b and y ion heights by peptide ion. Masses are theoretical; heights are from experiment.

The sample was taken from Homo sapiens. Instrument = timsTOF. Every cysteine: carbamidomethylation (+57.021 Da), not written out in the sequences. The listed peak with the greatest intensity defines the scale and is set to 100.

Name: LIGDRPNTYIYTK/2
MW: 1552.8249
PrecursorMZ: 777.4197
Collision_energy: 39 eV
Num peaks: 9
248.160 78 y2
411.224 100 y3
524.308 26 y4
867.468 51 b8
999.515 31 y8
1030.532 53 b9
1143.616 54 b10
1306.679 71 b11
1407.727 33 b12

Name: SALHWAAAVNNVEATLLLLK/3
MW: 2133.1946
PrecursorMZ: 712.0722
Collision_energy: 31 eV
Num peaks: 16
454.243 100 b9^2
511.264 66 b10^2
568.286 50 b11^2
595.299 41 b5
614.369 42 y11^2
617.820 47 b12^2
666.336 5 b6
700.497 43 y6
737.373 13 b7
771.534 57 y7
808.410 25 b8
900.576 82 y8
907.478 23 b9
1021.521 20 b10
1113.688 28 y10
1135.564 27 b11

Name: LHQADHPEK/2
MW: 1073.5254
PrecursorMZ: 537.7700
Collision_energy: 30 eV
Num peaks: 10
251.150 84 b2
276.155 67 y2
373.208 55 y3
379.209 56 b3
510.267 100 y4
565.273 50 b5
625.294 45 y5
696.331 19 y6
824.390 35 y7
961.449 30 y8

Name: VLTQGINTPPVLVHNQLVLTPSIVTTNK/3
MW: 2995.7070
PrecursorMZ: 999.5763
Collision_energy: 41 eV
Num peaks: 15
442.266 73 b4
499.287 28 b5
612.372 58 b6
726.414 11 b7
827.462 63 b8
856.478 100 b16^2
859.488 60 y8
939.046 12 y17^2
962.554 49 b18^2
1073.620 25 y10
1085.633 24 y20^2
1136.157 77 y21^2
1193.179 53 y22^2
1249.721 98 y23^2
1278.231 51 y24^2